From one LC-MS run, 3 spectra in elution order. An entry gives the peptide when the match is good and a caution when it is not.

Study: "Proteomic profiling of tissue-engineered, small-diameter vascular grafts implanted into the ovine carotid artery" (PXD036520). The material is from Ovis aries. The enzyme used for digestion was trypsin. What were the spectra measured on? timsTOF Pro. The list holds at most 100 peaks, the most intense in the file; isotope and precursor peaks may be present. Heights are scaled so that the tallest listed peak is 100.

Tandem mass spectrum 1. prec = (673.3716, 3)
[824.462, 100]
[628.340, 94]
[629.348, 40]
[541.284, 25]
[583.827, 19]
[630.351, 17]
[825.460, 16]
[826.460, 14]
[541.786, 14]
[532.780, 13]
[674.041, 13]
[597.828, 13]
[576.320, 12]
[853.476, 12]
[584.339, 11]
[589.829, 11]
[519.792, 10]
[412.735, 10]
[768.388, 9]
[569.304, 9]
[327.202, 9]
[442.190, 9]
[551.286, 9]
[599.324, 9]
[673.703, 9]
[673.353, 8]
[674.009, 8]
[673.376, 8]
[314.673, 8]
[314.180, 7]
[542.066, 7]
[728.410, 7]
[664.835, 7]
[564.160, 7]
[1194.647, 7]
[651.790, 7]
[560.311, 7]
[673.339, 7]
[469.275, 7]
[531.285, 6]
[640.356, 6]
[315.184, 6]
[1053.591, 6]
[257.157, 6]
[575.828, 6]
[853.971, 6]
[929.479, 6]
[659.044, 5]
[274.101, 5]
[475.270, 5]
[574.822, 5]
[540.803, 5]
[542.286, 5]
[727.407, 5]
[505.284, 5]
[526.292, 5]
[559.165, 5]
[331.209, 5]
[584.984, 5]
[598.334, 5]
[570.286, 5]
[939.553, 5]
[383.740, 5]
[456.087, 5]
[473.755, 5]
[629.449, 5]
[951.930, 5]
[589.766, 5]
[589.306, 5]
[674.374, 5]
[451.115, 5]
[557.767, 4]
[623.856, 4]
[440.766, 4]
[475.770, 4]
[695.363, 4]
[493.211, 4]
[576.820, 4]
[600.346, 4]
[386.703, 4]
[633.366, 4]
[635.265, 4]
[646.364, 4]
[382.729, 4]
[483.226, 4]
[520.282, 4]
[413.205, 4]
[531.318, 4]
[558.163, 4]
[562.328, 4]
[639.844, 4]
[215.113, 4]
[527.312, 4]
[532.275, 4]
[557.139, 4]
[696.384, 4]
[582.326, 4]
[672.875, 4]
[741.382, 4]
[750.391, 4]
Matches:
- (carb)-AAKPTKPAASDLPVPAEGVR, 35%
- other, 65%
Fragment ions: 824.462 is y8, 628.340 is y6, 629.348 is y6+i, 541.284 is b11(2+), 630.351 is y6+2i, 825.460 is y8+i, 826.460 is y8+2i, 541.786 is b11(2+)+i, 532.780 is b11-NH3(2+), 597.828 is b12(2+), 412.735 is y8(2+), 327.202 is KPT internal, 442.190 is PAASD internal, 314.673 is y6(2+), 314.180 is b3, 1194.647 is b12, 469.275 is y9(2+), 531.285 is y5, 257.157 is y2-NH3, 274.101 is ASD internal, 542.286 is b11(2+)+2i, 727.407 is y7, 331.209 is y3, 598.334 is b12(2+)+i, 589.306 is b12-NH3(2+), 646.364 is b13(2+), 413.205 is SDLP internal, 532.275 is b11-H2O(2+)

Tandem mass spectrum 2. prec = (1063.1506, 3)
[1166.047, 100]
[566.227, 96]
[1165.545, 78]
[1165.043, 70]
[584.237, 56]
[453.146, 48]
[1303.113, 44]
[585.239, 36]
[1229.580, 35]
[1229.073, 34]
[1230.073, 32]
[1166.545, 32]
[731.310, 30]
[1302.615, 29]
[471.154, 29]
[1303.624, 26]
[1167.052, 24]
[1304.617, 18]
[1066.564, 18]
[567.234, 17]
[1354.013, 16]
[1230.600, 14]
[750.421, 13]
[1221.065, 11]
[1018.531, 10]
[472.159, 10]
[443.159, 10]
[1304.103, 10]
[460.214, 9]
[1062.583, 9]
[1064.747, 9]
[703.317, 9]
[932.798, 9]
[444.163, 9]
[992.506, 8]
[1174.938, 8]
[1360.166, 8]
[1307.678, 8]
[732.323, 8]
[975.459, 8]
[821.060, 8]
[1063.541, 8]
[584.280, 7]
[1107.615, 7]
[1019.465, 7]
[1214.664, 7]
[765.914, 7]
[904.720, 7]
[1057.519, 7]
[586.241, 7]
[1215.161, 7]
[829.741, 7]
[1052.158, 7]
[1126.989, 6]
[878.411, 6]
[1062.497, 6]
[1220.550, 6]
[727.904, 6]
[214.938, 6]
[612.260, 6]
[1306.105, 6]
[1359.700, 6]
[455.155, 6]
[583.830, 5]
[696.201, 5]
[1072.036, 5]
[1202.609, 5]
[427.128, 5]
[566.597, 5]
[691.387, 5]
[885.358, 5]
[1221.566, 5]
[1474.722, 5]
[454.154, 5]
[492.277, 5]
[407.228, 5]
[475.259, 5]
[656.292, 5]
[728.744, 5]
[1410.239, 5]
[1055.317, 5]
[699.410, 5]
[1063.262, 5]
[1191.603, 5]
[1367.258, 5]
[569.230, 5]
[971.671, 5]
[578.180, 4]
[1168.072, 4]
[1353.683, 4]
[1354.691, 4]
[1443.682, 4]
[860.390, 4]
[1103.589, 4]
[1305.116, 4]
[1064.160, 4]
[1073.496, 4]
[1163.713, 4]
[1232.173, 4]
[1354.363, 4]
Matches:
- C(pyrocam)PETLFQPSFIGMESAGIHETTYNSIM(ox)K, 35%
- other, 65%
Fragment ions: 1166.047 is y21(2+)+2i, 566.227 is b5-H2O, 1165.545 is y21(2+)+i, 1165.043 is y21(2+), 584.237 is b5, 453.146 is b4-H2O, 1303.113 is y23(2+)+i, 585.239 is b5+i, 1229.580 is y22(2+)+i, 1229.073 is y22(2+), 1230.073 is y22(2+)+2i, 1166.545 is y21(2+)+3i, 731.310 is b6, 1302.615 is y23(2+), 471.154 is b4, 1303.624 is y23(2+)+2i, 567.234 is b5-H2O+i, 472.159 is b4+i, 443.159 is a4, 586.241 is b5+2i, 1220.550 is y22-NH3(2+), 407.228 is y3

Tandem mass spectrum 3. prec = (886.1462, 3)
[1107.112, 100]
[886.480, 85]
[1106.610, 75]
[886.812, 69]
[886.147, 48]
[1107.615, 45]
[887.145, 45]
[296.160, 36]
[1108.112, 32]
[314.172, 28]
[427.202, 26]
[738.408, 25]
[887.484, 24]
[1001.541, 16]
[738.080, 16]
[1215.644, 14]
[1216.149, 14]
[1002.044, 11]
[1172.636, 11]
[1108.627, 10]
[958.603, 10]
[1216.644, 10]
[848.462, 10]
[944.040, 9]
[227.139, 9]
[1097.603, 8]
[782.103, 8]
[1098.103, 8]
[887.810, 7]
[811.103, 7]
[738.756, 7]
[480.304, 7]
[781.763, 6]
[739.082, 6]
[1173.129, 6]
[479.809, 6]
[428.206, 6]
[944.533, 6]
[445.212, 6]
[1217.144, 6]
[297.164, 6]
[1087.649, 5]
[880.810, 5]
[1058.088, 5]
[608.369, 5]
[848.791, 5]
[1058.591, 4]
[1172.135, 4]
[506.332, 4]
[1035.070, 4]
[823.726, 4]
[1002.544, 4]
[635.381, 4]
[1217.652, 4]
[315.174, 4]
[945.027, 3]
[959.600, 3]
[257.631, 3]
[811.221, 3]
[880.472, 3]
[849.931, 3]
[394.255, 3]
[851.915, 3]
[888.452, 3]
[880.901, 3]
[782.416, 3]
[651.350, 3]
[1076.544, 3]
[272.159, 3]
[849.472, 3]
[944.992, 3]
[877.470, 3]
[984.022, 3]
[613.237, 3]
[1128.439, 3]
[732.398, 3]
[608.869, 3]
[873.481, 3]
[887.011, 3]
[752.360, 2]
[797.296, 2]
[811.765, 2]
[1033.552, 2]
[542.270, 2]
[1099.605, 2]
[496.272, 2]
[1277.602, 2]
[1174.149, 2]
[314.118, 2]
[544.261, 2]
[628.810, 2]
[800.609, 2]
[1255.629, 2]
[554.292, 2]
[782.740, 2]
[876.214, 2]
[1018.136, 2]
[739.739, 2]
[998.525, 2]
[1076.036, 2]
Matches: no peptide assigned